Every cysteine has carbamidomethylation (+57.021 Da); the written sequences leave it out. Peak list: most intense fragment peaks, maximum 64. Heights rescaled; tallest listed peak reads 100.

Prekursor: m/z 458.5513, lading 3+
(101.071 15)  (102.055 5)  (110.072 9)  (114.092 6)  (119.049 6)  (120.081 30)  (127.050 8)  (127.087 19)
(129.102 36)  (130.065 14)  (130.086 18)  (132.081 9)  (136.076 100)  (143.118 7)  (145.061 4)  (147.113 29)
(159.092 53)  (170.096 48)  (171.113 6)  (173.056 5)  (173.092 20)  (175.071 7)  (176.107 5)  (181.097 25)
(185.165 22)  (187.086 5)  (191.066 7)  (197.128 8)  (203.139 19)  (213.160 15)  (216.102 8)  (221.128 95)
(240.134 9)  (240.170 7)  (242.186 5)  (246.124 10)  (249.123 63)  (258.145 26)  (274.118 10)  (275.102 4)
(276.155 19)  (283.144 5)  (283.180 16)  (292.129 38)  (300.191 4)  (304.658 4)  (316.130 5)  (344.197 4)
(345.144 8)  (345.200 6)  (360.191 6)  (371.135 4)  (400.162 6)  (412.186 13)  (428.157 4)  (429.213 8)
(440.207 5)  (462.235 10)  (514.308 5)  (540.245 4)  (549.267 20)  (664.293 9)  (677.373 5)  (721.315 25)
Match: TFYQIGDSWEK
Confidence: 99%
Alternative assignments: nothing close
Mods: none
Monoisotopic mass: 1372.6299 Da
Error: +1.6 ppm
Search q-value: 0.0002
From protein: Fibronectin (FN1, Q28377)
Residues: 568-578
Species: Equus caballus
Measured neutral mass: 1372.632 Da
Ion assignments:
  136.076 imm Y
  221.128 a2
  249.123 b2
  159.092 imm W
  292.129 int. YQ
  129.102 y1-18
  120.081 imm F
  147.113 y1
  258.145 y2-18
  721.315 y6
  549.267 y4
  276.155 y2
  130.086 y1-17
  101.071 imm Q
  412.186 b3
  462.235 y3
  246.124 int. SW-28
  274.118 int. SW
  664.293 y5
  143.118 int. IG-28
  171.113 int. IG
  102.055 imm E
  173.056 int. GD
  316.130 int. WE
  145.061 int. GD-28
  540.245 b4

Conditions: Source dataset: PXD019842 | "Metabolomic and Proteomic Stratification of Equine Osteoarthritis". This one is from Equus caballus. For digestion, trypsin was used. Spectrometer: Q Exactive.